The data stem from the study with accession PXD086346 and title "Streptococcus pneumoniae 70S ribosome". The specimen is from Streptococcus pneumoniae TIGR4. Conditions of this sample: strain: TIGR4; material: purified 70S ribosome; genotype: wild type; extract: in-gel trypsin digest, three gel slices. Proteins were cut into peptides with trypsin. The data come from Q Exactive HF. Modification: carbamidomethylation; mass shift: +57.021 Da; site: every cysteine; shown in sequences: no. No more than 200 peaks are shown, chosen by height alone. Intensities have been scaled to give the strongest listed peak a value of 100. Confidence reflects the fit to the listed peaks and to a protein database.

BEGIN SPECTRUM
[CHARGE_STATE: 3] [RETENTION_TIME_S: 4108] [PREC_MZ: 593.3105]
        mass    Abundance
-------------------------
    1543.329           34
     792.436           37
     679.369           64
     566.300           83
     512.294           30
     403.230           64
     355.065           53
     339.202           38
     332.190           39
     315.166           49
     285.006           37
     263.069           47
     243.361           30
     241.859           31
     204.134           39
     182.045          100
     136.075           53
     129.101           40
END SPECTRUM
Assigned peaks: y5 at 566.300, y6 at 679.369, y4 at 403.230, immonium Y at 136.075, y3-NH3 at 315.166, b2 at 263.069, y1-H2O at 129.101, y3 at 332.190, y2 at 204.134, internal-PLQ at 339.202
Putative IDs:
  DM(ox)PLQSNIAILYAQGK (90%)
Formula: C78H128N20O25S
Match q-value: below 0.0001
Organism: Streptococcus pneumoniae